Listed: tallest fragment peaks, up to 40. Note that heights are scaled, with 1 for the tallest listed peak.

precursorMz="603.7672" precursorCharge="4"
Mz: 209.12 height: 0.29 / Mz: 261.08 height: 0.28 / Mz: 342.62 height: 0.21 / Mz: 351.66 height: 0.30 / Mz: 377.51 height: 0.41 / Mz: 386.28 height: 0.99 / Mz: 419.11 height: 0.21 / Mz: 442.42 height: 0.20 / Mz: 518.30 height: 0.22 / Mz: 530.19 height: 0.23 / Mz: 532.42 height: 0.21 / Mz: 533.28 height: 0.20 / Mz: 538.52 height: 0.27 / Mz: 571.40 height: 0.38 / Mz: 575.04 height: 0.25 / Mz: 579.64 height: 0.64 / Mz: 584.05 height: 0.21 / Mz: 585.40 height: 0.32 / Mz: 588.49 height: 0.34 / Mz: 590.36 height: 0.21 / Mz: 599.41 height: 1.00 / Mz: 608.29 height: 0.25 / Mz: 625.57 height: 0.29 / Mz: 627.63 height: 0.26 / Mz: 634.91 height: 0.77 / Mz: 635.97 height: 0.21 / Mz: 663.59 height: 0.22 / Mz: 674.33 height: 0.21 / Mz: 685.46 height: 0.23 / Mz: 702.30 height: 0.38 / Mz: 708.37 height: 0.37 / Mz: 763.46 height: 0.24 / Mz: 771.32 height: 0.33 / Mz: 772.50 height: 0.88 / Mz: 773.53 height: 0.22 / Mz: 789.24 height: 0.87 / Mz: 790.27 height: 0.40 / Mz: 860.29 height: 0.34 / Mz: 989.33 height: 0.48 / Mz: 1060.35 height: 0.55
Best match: EREDSGDAEAHAFKS[Phospho]PSKENK
Match probability: 0.95
Not ruled out: none in contention
Formula: C96H151N30O41P; Precursor error: +0.3 ppm; Protein match: Bromodomain-containing protein 7 (BRD7, Q9NPI1); Location: 275-295; Species: Homo sapiens
Peaks accounted for:
261.08	y2
351.66	y6^2+
386.28	y7-H3PO4^2+ or b7-H2O^2+
518.30	y4
530.19	b4
538.52	b15-H3PO4^3+
579.64	precursor-H3PO4^4+
590.36	b11-H2O^2+
608.29	y10^2+
634.91	b12^2+
663.59	y12-H3PO4^2+
674.33	b6
702.30	y6
708.37	b13^2+
763.46	b14-H2O^2+ or y14-H3PO4^2+
771.32	y7-H3PO4
772.50	b14^2+
789.24	b7
790.27	b7 M+1
860.29	b8
989.33	b9
1060.35	b10

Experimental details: Species of origin: Homo sapiens. Instrument | Orbitrap Fusion. Fragment m/z values are accurate only to about 0.5.